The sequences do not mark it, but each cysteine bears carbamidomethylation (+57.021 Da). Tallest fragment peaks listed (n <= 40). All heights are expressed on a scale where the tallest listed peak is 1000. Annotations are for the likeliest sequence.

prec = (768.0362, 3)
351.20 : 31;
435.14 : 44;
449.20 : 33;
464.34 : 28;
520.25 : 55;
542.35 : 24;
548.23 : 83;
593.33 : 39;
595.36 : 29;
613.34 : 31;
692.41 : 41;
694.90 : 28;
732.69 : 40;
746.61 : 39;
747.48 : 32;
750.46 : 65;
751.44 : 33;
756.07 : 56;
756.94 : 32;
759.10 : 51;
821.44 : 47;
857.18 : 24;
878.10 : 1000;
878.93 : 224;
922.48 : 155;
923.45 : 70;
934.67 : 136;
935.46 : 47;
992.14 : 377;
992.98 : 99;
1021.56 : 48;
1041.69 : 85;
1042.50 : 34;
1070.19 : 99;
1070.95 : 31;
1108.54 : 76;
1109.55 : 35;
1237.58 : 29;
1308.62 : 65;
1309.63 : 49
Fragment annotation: 878.10 (y14 2+), 934.67 (y15 2+ +I), 992.14 (y16 2+ +D), 1070.19 (y18 2+ +GV), 435.14 (b4), 548.23 (b5 +I), 520.25 (a5), 1041.69 (y8 or y17 2+)
Best hit: YGVDIPEDENEKMFFLIDK - highly likely, 90%
Modified residues: none
Calculated mass: 2301.0875 Da
Cleavages seen: 4 of 18
From protein: Interferon-induced GTP-binding protein Mx1 (MX1, P20591)
Order taken from the database: G2-V3, P6-K19

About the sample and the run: Origin (species): Homo sapiens. Sample details: strain: 293T; material: cell lysate; extract: streptavidin affinity purification. Digestion of the proteins employed trypsin. Source instrument: LTQ Orbitrap Velos. The fragment scans are low resolution (about ±0.5 m/z).